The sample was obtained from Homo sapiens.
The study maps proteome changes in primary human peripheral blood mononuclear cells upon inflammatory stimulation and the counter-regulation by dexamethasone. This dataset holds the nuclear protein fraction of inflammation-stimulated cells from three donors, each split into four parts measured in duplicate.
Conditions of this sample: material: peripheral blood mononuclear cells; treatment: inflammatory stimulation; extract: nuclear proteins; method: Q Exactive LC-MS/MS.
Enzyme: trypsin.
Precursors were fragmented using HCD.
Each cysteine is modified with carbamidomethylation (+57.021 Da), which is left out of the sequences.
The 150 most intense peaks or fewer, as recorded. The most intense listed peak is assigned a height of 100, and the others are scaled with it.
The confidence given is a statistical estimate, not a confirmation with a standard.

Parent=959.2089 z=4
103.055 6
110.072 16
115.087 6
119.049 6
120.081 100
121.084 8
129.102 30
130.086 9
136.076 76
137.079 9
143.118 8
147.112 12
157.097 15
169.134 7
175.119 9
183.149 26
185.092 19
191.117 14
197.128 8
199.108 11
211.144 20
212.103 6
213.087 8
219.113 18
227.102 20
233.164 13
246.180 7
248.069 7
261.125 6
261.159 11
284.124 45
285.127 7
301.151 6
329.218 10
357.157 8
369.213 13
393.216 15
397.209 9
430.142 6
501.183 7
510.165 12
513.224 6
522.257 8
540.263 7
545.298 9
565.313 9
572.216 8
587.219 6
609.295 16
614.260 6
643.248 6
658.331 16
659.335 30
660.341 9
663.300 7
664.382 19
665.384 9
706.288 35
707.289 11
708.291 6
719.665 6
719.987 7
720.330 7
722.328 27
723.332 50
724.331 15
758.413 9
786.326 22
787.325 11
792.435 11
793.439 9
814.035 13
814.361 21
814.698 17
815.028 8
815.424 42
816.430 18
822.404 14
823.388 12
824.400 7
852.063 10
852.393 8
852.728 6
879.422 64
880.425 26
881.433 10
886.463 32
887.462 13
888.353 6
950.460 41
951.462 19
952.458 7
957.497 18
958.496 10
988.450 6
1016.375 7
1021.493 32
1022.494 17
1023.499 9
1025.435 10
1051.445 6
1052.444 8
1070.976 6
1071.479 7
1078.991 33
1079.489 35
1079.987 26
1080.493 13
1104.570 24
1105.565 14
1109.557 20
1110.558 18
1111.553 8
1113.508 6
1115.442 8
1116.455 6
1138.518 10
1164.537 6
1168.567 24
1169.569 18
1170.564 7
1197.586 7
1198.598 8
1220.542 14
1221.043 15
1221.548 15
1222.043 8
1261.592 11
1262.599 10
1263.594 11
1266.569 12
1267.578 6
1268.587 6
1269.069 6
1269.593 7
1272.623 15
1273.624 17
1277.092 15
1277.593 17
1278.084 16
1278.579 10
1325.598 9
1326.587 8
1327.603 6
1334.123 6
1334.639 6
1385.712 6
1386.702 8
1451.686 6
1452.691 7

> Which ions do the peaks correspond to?
147.112 y1; 246.180 y2; 393.216 y3; 522.257 y4; 609.295 y5; 723.332 y6; 822.404 y7; 879.422 y8; 950.460 y9; 1021.493 y10; 1168.567 y11; 185.092 b2; 587.219 b5; 1025.435 b9; 513.224 b9²⁺; 1138.518 b10; 1266.569 b11; 1451.686 b13; 1078.991 b19²⁺; 719.665 b19³⁺; 1220.542 b22²⁺; 814.035 b22³⁺; 1277.092 b23²⁺; 129.102 y1-H2O; 130.086 y1-NH3; 329.218 y3-CH4SO; 659.335 y6-CH4SO; 815.424 y8-CH4SO; 886.463 y9-CH4SO; 957.497 y10-CH4SO; 1104.570 y11-CH4SO; 157.097 a2; 284.124 int(PEG); 301.151 int(VNS); 357.157 int(PVC); 397.209 int(PEGL); 510.165 int(CSFD); 706.288 int(PVCSFD); 110.072 immonium H; 120.081 immonium F; 121.084 immonium F 13C; 285.127 int(PEG) 13C; 660.341 y6-CH4SO 13C; 707.289 int(PVCSFD) 13C; 708.291 int(PVCSFD) 13C2; 724.331 y6 13C; 816.430 y8-CH4SO 13C; 880.425 y8 13C; 881.433 y8 13C2; 887.462 y9-CH4SO 13C; 951.462 y9 13C; 952.458 y9 13C2; 958.496 y10-CH4SO 13C; 1022.494 y10 13C; 1023.499 y10 13C2; 1079.489 b19²⁺ 13C; 1079.987 b19²⁺ 13C2; 1080.493 b19²⁺ 13C3; 1105.565 y11-CH4SO 13C; 1169.569 y11 13C; 1170.564 y11 13C2; 1221.043 b22²⁺ 13C; 1221.548 b22²⁺ 13C2; 1222.043 b22²⁺ 13C3; 1267.578 b11 13C; 1268.587 b11 13C2; 1269.593 b11 13C3; 1277.593 b23²⁺ 13C; 1278.084 b23²⁺ 13C2; 1278.579 b23²⁺ 13C3; 1452.691 b13 13C

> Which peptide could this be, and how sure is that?
SPNCQGLMHLQGKPVCSFDPEGLIFAAGVNSEM[Oxidation]VK, 0.99

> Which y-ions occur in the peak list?
y1, y2, y3, y4, y5, y6, y7, y8, y9, y10 and y11.

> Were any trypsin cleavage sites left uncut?
No, none.

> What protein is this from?
WD repeat-containing protein 82 (WDR82, Q6UXN9), residues 138 to 172.

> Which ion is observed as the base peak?
The signal at m/z 120.081 is annotated immonium F: the immonium ion of phenylalanine.